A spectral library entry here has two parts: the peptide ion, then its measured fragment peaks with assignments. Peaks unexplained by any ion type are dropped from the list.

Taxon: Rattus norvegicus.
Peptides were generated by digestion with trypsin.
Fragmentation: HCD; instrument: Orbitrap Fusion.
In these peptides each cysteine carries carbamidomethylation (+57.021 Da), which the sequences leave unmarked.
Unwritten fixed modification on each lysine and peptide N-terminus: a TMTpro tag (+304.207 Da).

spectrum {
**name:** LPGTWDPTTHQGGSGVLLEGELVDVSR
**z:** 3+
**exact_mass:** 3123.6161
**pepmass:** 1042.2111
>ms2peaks
m=155.082 i=52 = internal PG
m=159.092 i=65 = imm W
m=175.119 i=199 = y1+
m=181.097 i=51 = internal PT-H2O
m=199.108 i=51 = internal PT
m=239.114 i=65 = internal TH
m=256.129 i=54 = internal PGT
m=262.151 i=48 = y2+
m=266.125 i=80 = internal HQ
m=305.214 i=273 = cleaved tag
m=361.219 i=320 = y3+
m=390.304 i=241 = a1+
m=418.298 i=999 = b1+
m=476.246 i=93 = y4+
m=557.235 i=245 = internal PGTWD
m=565.273 i=57 = internal PTTHQ
m=673.418 i=82 = b4+
m=688.399 i=82 = y6+
m=769.899 i=68 = b11++
m=770.400 i=72 = b11++ M+1
m=874.462 i=226 = y8+
m=926.482 i=70 = y18++
m=926.981 i=114 = y18++ M+1
m=974.524 i=366 = b6+
m=1003.502 i=88 = y9+
m=1076.052 i=87 = y21++
m=1116.587 i=105 = y10+
m=1229.671 i=106 = y11+
m=1385.759 i=76 = y13+
m=1472.802 i=49 = y14+
m=1529.813 i=69 = y15+
m=1586.836 i=177 = y16+
m=1697.884 i=51 = y17-NH3+
m=1714.895 i=53 = y17+
}
Chance of being right: 99%

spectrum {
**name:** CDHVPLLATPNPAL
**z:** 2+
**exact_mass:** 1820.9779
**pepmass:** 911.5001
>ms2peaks
m=141.102 i=155 = internal PA-CO
m=169.097 i=281 = internal PA
m=183.149 i=134 = internal PL-CO
m=184.108 i=66 = internal PN-CO
m=199.108 i=46 = internal TP
m=203.139 i=56 = y2+
m=211.144 i=128 = internal PL
m=212.103 i=344 = internal PN
m=282.181 i=33 = y3-H2O+
m=283.140 i=34 = internal NPA
m=300.192 i=738 = y3+
m=305.214 i=46 = cleaved tag
m=309.155 i=40 = internal PNP
m=324.228 i=140 = internal PLL
m=380.193 i=86 = internal PNPA
m=395.265 i=61 = internal PLLA
m=414.235 i=51 = y4+
m=465.245 i=53 = b1+
m=496.313 i=45 = internal PLLAT
m=511.287 i=132 = y5+
m=570.313 i=178 = b7++
m=580.272 i=379 = b2+
m=605.832 i=115 = b8++
m=647.350 i=130 = b9-H2O++
m=656.355 i=41 = b9++
m=689.336 i=170 = a3+
m=717.331 i=961 = b3+
m=788.404 i=337 = a4+
m=798.388 i=52 = b4-H2O+
m=816.399 i=999 = b4+
m=913.450 i=41 = b5+
m=998.540 i=34 = a6+
m=1026.536 i=109 = b6+
m=1139.621 i=80 = b7+
m=1210.656 i=76 = b8+
m=1293.694 i=50 = b9-H2O+
}
Chance of being right: 99%